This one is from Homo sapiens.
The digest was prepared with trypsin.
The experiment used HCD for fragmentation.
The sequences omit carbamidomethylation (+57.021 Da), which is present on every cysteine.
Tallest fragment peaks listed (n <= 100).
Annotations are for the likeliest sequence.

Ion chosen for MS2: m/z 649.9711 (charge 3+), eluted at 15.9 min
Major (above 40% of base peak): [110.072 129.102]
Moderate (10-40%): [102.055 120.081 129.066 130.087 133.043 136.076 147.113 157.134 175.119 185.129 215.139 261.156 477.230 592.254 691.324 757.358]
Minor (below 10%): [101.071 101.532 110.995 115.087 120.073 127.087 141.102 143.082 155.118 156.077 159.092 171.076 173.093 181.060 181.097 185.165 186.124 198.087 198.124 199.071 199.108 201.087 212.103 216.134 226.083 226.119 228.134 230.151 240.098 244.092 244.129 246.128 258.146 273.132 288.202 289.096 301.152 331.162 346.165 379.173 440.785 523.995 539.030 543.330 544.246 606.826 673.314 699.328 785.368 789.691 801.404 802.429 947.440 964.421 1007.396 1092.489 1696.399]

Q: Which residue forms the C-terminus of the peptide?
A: Lysine, symbol K.

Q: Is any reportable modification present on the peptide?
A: Yes (deamidation on N14).

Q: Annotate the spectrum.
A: 147.113 [y(1)]; 261.156 [y(2)]; 477.230 [y(4)]; 592.254 [y(5)]; 691.324 [y(6)]; 346.165 [y(6)^2+]; 1092.489 [y(10)]; 216.134 [b(2)]; 331.162 [b(3)]; 757.358 [b(7)]; 379.173 [b(7)^2+]; 129.102 [y(1)-H2O]; 130.087 [y(1)-NH3]; 244.129 [y(2)-NH3]; 673.314 [y(6)-H2O]; 198.124 [b(2)-H2O]; 199.108 [b(2)-NH3]; 228.134 [internal VGA]; 289.096 [internal GAC]; 101.071 [imm(Q)]; 102.055 [imm(E)]; 133.043 [imm(C(cam))]

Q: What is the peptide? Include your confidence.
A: SKDPNSQVGACIVN(deam)SENK 90%

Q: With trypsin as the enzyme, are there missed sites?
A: Number missed: 1, directly after K2.